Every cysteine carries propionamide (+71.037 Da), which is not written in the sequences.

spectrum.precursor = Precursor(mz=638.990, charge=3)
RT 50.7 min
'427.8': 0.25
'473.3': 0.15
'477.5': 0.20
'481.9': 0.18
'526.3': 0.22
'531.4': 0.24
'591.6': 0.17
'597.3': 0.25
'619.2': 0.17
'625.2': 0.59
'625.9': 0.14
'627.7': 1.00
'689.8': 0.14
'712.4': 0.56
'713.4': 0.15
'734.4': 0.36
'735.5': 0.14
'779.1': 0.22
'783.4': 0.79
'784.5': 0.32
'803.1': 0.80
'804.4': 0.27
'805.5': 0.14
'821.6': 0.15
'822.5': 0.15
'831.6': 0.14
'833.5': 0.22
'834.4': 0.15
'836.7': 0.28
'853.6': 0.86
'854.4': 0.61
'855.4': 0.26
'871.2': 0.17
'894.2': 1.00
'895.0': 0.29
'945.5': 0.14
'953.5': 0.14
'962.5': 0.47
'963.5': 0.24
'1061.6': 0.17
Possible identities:
1. KDDYLVVEVAADADHVR (confidence 99%)
Modifications: none
Molecular formula: C83H131N23O29
Calculated mass: 1913.9483 Da
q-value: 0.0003
Stretches of unproven order: Y4-V6, D14-H15
Peak labels:
ion	m/z
y8^2 or y12^3	427.8
y9^2	477.5
b8^2	481.9
y4	526.3
b9^2	531.4
y11^2	591.6
y5	597.3
y6	712.4
y6 M+1	713.4
b6	734.4
b6 M+1	735.5
y14^2	779.1
y7	783.4
y7 M+1	784.5
b15^2	821.6
b7	833.5
b7 M+1	834.4
y15^2	836.7
b16^2	871.2
y16^2	894.2
b8-NH3	945.5
y9	953.5
b8	962.5
b8 M+1	963.5
b9	1061.6

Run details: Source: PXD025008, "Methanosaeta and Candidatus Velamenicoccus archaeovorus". Sample conditions: run type: fraction series; organism: Methanosaeta and Candidatus Velamenicoccus archaeovorus (enrichment culture); material: cells; medium: methanogenic medium with limonene as carbon source; fraction: gel slice 10. Enzyme: trypsin. The spectra come from LTQ Orbitrap Velos, and fragmentation was by CID. Fragment masses are of low resolution, good to about 0.5 m/z.